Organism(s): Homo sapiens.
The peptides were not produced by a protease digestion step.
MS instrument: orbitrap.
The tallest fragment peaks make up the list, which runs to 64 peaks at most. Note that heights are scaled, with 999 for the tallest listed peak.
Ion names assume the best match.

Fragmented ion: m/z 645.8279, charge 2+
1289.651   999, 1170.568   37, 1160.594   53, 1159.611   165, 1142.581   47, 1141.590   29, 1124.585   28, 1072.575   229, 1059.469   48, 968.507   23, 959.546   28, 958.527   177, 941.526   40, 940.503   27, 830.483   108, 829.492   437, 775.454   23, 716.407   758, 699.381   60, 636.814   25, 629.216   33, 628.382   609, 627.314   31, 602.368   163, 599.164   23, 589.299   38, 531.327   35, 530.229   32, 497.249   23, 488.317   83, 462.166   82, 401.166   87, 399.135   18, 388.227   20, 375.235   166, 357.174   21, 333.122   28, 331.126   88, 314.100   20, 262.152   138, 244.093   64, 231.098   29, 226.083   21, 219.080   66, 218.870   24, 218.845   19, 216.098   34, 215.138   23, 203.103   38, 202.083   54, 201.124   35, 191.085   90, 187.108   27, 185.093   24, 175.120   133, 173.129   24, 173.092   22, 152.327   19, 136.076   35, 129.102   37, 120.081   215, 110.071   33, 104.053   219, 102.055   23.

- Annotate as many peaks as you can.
  175.120,y1 +R
262.152,y2 +S
375.235,y3 +I
488.317,y4 +I
602.368,y5 +N
716.407,y6 +N
829.492,y7 +L
958.527,y8 +E
1072.575,y9 +N
1159.611,y10 +S
219.080,b2 +MS
333.122,b3 +N
462.166,b4 +E
699.381,y6-NH3
1141.590,y10-H2O
1142.581,y10-NH3
191.085,a2
636.814,precursor-H2O++
173.129,internal IS-CO
201.124,internal IS
202.083,internal SN
216.098,internal NE-CO
226.083,internal NE-H2O
244.093,internal NE
331.126,internal SNE
357.174,internal NEL
102.055,imm(E)
104.053,imm(M)

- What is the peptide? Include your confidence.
  MSNELNNIISR - 99%

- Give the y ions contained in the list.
  y1, y2, y3, y4, y5, y6, y7, y8, y9 and y10.

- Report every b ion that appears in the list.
  b2, b3 and b4.

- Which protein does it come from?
  ATP-citrate synthase (ACLY, P53396), residues 666 to 676.